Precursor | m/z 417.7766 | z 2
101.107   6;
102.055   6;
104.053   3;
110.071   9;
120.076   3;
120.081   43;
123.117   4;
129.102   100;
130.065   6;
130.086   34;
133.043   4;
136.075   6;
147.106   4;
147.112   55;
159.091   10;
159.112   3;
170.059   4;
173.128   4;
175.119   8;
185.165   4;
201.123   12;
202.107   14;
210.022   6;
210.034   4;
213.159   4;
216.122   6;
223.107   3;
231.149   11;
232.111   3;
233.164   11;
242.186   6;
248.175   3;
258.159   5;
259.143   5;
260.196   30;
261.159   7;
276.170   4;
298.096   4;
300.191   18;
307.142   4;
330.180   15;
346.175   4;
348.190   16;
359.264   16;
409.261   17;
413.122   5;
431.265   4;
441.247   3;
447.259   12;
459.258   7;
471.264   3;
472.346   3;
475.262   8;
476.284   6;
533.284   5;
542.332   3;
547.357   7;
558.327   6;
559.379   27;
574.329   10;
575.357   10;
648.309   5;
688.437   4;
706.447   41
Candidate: KFSIVLK
Chance of being right: 0.99
Modified residues: none
Molecular formula: C41H71N9O9
Theoretical neutral mass: 833.5375 Da
Error: +1.4 ppm
Bonds covered: 6 of 6
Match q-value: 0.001
Source protein: Mucin-5AC-like (LOC116293413, A0A6P8HLS4)
Protein positions: 957-963
Measured neutral mass: 833.539 Da
Order not fixed by the main ion series: none
What each peak is:
101.107  a1
120.081  imm. F
129.102  y1-H2O
130.086  y1-NH3
147.112  y1
173.128  int(SI-CO)
185.165  int(IV-CO)
201.123  int(SI)
213.159  int(IV)
242.186  y2-H2O
248.175  a2
258.159  b2-H2O
259.143  b2-NH3
260.196  y2
276.170  b2
300.191  int(SIV)
330.180  int(FSI-H2O)
346.175  b3-NH3
348.190  int(FSI)
359.264  y3
409.261  precursor-NH3^2
447.259  int(FSIV)
459.258  b4-NH3
472.346  y4
476.284  b4
547.357  a5
558.327  b5-NH3
559.379  y5
575.357  b5
688.437  b6
706.447  y6

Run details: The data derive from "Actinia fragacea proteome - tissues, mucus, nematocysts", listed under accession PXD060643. The sample was prepared from Actinia fragacea. Peptides were generated by digestion with trypsin. Instrument used: Q Exactive HF.